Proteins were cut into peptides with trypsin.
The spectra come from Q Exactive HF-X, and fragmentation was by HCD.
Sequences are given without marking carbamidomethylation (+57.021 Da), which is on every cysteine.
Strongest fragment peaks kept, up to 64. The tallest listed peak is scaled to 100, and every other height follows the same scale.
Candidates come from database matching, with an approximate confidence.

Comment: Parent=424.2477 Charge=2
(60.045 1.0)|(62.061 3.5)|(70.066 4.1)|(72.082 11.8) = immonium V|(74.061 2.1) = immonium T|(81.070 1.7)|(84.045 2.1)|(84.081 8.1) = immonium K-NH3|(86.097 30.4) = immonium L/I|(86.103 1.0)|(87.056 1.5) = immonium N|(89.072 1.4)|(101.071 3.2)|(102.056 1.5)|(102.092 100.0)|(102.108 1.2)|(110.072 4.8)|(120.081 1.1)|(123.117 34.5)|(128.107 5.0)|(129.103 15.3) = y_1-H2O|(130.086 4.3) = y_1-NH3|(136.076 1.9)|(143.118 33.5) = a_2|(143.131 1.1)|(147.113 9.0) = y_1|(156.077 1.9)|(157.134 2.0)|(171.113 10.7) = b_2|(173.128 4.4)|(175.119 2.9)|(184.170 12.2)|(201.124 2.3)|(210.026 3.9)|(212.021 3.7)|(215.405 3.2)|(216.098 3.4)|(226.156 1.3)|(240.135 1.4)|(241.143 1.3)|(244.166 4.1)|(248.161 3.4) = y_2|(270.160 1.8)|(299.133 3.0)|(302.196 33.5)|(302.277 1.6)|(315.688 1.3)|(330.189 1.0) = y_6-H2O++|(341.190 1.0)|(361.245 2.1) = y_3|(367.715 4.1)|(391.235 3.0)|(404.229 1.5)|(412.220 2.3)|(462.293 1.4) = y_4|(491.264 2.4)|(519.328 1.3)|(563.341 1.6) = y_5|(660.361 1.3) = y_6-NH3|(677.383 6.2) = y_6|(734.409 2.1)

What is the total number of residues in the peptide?
Length: 8 residues.

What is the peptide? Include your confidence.
AVNTTITK (0.99)

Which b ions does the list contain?
b2.